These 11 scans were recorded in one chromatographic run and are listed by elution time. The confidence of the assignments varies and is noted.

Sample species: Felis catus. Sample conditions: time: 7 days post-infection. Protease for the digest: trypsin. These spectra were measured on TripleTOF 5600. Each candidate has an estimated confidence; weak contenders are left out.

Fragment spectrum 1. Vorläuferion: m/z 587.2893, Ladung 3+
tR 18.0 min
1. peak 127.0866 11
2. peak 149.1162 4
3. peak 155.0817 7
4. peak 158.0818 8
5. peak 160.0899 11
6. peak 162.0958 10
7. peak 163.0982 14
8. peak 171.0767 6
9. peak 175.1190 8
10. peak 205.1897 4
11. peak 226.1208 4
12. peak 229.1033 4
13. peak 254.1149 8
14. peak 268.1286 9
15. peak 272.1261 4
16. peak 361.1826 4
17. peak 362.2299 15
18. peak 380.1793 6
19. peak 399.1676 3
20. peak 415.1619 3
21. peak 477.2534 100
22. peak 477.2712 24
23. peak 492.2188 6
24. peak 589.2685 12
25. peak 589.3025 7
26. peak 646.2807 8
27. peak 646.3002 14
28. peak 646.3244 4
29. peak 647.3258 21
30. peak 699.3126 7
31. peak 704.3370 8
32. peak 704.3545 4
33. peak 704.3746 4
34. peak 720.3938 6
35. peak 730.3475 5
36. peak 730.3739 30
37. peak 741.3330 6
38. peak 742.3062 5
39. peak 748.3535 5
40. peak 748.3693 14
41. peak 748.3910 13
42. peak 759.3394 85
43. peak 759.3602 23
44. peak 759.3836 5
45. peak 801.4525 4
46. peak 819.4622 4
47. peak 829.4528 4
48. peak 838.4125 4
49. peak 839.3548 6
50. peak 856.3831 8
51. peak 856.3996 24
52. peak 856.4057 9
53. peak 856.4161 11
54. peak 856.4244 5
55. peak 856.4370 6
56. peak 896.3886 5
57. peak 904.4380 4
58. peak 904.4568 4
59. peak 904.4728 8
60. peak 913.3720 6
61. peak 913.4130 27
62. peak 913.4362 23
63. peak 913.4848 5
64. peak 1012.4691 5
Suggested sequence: [Acetyl]-DTLTTQGPIAMDWLR (less likely)
Assigned peaks: y1 at 175.12 | b7 at 759.36 | b8 at 856.41 | y7 at 904.47

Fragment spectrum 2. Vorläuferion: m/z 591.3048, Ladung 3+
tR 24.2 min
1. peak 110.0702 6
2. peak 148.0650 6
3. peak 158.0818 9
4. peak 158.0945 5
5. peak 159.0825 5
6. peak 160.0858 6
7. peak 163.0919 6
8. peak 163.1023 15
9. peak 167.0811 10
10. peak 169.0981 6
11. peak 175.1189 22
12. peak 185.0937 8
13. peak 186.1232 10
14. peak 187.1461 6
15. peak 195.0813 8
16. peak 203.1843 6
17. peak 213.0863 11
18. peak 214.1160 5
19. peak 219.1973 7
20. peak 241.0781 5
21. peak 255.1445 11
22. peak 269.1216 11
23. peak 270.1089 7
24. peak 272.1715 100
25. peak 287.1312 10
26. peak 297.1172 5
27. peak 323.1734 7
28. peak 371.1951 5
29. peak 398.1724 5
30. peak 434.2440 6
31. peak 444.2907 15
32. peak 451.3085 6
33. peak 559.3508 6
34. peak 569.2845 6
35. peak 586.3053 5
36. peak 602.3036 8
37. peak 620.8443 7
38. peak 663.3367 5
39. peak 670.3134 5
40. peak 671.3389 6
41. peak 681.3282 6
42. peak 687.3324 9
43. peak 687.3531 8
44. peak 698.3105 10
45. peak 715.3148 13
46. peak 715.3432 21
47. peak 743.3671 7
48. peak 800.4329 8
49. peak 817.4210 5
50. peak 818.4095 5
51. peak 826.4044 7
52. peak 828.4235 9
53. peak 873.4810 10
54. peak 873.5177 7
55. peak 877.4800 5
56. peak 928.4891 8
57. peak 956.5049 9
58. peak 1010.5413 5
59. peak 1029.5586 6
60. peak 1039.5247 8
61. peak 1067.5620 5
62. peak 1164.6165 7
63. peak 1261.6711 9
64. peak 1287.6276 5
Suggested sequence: not identified

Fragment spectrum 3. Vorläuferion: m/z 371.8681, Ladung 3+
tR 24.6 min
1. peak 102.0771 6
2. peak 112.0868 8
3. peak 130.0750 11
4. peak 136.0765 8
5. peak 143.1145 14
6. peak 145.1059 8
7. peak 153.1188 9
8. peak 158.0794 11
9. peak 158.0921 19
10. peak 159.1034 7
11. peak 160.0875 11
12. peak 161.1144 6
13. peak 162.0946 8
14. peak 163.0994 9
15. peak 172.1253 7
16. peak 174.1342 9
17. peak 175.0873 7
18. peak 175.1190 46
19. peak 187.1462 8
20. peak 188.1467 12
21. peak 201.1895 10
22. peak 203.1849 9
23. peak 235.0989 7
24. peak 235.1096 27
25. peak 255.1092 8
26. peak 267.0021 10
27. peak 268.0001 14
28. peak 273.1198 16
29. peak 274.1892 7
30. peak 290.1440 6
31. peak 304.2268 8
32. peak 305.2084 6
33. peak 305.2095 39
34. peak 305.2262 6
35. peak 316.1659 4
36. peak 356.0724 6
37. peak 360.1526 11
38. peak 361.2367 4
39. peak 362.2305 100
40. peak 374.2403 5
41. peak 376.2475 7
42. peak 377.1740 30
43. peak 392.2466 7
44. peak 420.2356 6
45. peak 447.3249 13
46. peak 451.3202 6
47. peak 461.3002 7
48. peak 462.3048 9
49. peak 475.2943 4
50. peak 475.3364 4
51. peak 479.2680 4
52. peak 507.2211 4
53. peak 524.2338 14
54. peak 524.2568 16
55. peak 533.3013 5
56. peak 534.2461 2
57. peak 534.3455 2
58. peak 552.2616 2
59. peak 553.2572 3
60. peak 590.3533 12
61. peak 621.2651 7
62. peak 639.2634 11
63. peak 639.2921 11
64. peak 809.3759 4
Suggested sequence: [iTRAQ8plex]-GLDFSDR (highly likely)
Error: +5.0 ppm
Bonds covered: 6 of 6
Assigned peaks: R-NH3 immonium at 112.09 | y1-NH3 at 158.09 | y1 at 175.12 | y2-NH3 at 273.12 | y2 at 290.14 | intact tag at 305.21 | y3-NH3 at 360.15 | b1 at 362.23 | y3 at 377.17 | a2 at 447.32 | y4-NH3 at 507.22 | y4 at 524.26 | b3 at 590.35 | y5-H2O at 621.27 | y5 at 639.26

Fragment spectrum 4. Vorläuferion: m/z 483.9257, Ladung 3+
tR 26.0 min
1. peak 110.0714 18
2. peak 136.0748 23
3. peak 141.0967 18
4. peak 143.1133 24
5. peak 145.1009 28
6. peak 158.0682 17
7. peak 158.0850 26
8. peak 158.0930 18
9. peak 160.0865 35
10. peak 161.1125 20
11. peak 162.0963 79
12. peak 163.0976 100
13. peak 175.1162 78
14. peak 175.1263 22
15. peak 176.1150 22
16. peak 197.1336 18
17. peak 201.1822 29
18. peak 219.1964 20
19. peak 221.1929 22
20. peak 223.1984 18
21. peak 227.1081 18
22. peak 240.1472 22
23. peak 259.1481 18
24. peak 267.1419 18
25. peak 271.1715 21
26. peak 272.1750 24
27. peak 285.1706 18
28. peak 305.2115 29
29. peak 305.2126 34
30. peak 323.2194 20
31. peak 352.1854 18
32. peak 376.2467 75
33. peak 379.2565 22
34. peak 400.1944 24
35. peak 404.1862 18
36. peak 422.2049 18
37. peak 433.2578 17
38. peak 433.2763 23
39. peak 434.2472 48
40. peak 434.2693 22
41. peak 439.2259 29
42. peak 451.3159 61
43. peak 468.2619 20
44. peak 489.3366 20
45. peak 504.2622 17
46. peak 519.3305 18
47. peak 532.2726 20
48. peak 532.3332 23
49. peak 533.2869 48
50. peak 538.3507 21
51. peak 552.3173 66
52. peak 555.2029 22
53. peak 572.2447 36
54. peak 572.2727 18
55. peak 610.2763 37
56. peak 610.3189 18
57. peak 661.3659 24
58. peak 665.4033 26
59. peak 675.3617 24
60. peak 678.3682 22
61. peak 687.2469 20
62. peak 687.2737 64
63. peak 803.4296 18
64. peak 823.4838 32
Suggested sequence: not identified

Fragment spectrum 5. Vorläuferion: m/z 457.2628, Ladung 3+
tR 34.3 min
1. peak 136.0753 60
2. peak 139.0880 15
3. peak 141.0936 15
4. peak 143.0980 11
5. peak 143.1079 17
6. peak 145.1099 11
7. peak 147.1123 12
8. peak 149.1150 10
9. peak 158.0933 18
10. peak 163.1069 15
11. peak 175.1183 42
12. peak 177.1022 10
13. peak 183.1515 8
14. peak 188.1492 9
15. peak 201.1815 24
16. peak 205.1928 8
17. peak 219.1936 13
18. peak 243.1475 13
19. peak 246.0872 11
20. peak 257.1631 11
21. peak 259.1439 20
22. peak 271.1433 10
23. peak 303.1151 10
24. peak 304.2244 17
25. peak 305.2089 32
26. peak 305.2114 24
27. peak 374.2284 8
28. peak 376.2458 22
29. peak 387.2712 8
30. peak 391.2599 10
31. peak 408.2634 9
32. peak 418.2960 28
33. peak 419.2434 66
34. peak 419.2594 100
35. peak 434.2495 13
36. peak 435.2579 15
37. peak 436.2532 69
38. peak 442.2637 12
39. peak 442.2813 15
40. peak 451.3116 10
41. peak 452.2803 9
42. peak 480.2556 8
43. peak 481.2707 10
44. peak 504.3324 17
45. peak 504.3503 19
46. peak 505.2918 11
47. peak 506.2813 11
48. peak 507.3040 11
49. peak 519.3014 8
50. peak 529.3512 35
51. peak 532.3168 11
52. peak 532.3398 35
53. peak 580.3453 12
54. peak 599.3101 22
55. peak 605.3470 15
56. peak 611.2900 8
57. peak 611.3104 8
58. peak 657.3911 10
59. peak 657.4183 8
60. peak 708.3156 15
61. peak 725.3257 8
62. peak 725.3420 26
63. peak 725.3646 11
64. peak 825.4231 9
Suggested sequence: unidentified

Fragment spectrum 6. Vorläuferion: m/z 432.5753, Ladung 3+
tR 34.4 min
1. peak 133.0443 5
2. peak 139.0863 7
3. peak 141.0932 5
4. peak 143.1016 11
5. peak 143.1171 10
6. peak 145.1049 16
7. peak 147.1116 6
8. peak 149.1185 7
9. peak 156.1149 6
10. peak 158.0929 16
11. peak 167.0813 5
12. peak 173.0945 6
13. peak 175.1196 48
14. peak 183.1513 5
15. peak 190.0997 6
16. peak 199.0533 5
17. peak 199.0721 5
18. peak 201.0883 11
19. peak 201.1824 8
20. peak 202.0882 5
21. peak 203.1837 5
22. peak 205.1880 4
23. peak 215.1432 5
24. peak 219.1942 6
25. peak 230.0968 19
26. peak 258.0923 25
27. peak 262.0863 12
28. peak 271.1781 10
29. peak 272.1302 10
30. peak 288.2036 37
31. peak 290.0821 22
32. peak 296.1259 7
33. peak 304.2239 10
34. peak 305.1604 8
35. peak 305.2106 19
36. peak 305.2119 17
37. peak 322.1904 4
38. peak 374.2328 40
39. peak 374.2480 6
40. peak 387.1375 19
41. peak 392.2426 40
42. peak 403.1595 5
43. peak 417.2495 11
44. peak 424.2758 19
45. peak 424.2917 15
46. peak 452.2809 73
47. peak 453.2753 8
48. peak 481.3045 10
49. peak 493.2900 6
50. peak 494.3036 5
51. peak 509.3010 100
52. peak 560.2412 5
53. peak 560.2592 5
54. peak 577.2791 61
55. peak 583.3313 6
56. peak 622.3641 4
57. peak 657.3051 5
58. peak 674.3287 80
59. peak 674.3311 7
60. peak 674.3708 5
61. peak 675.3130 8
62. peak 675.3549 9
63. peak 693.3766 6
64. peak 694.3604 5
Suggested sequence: none found

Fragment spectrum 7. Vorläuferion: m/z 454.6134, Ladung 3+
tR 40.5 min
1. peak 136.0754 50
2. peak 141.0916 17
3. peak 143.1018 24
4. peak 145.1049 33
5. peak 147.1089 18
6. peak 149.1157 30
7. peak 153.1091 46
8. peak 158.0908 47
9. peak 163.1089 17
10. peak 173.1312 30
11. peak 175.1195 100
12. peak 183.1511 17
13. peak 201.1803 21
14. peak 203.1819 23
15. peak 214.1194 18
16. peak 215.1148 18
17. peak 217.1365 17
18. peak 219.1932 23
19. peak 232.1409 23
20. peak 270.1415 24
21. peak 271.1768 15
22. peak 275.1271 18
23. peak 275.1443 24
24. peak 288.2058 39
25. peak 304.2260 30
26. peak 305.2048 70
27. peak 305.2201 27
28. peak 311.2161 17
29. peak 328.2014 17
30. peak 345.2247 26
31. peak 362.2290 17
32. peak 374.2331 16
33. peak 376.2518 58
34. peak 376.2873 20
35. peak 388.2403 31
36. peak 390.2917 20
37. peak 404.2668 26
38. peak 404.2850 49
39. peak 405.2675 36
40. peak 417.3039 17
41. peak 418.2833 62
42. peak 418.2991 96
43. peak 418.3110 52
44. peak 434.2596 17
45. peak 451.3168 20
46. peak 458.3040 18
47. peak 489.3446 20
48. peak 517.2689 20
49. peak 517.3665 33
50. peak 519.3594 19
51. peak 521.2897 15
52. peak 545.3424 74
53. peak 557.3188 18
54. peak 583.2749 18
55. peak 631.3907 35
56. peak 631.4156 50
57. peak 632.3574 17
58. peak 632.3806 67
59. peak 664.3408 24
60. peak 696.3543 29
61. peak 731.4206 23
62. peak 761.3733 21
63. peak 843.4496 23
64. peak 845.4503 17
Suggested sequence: [iTRAQ8plex]-IVNVSSILGR (almost certain)
Error: -11.8 ppm
Bonds covered: 9 of 9
Assigned peaks: y1-NH3 at 158.09 | y1 at 175.12 | y2-NH3 at 215.11 | y2 at 232.14 | y3-NH3 at 328.20 | y3 at 345.22 | b1 at 418.30 | y4 at 458.30 | b2 at 517.37 | y5 at 545.34 | b3 at 631.42 | y6 at 632.38

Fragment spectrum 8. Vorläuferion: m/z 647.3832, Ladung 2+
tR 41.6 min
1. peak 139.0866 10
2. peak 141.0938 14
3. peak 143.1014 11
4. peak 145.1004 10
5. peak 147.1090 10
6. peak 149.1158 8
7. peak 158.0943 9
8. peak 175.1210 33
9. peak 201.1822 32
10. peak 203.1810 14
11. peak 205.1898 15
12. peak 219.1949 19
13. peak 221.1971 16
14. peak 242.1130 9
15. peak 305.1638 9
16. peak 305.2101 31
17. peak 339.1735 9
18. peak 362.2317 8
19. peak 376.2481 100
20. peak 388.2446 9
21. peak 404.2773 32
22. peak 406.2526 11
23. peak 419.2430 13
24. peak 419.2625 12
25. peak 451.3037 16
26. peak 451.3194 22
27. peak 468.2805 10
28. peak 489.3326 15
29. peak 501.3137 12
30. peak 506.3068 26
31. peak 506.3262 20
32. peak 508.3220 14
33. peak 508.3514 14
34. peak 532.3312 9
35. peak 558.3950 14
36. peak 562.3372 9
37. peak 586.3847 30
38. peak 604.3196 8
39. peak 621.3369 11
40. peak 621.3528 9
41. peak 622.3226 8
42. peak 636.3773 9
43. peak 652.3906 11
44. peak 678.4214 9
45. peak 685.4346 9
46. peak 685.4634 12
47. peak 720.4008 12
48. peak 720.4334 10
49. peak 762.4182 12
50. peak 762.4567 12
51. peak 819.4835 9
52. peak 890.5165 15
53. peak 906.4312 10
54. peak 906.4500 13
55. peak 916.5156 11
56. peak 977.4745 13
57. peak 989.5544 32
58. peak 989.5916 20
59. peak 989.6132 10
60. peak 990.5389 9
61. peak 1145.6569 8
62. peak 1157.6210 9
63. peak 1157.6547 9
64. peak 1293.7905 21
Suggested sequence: none found

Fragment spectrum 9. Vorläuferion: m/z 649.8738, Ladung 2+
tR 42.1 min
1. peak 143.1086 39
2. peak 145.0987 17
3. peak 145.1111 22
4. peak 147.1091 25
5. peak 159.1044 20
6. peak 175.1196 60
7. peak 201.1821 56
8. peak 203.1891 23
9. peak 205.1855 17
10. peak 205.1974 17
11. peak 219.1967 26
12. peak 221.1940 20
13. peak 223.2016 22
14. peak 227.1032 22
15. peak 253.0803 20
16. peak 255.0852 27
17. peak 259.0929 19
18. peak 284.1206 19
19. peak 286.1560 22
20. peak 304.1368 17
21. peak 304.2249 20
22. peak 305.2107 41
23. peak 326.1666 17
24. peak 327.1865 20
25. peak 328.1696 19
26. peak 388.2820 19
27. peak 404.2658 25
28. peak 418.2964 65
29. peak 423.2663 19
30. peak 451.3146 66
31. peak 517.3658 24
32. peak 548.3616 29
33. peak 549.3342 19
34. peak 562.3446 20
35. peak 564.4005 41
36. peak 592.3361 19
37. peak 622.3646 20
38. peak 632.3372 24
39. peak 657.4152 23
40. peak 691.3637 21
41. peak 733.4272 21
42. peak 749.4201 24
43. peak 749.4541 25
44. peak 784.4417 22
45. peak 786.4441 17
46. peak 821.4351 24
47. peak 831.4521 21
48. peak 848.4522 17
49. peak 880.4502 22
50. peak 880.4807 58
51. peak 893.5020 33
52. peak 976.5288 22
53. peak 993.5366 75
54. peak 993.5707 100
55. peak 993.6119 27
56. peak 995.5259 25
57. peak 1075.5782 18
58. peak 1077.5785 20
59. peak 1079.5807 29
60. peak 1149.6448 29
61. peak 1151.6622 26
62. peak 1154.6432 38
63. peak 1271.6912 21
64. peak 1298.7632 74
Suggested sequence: unidentified

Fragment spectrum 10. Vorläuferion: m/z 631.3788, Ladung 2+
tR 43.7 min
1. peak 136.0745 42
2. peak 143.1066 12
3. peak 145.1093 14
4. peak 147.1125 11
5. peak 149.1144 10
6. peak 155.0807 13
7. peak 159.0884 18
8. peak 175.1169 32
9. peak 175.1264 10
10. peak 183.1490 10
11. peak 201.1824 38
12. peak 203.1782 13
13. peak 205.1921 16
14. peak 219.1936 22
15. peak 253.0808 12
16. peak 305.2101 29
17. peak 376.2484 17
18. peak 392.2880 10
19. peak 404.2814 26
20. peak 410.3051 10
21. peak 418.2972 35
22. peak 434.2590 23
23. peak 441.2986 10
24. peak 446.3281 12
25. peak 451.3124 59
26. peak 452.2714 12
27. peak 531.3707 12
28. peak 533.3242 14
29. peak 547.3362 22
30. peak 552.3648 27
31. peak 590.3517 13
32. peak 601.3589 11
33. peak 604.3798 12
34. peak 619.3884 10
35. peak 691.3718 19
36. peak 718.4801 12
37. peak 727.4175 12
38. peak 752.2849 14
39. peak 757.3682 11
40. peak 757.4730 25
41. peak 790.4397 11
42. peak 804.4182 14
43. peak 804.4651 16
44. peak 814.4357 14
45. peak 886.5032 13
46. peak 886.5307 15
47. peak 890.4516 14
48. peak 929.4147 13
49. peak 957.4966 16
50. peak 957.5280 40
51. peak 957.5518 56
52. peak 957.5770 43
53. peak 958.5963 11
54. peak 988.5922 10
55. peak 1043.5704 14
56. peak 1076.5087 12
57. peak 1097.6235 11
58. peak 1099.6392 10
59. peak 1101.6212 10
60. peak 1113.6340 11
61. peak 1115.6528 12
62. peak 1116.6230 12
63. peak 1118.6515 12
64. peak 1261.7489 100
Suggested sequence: [iTRAQ8plex]-AEWLLAVR (more likely than not)
Assigned peaks: y1 at 175.12 | intact tag at 305.21 | b1 at 376.25 | b3 at 691.37 | y6 at 757.47 | b4 at 804.47 | y7 at 886.50 | b6 at 988.59 | p at 1261.75

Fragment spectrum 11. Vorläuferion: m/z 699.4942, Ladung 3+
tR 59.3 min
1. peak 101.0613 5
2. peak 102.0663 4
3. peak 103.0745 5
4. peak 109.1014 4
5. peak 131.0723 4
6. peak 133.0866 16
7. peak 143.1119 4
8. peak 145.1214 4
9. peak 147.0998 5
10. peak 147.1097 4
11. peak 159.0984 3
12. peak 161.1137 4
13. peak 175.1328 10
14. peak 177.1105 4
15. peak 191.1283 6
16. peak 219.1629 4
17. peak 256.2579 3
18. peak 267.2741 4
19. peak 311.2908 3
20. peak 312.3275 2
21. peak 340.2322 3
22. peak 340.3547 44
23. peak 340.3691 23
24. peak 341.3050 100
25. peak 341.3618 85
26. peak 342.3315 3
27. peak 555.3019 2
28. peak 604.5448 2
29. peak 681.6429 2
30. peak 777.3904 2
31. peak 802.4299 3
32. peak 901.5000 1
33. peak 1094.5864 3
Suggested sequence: no reliable match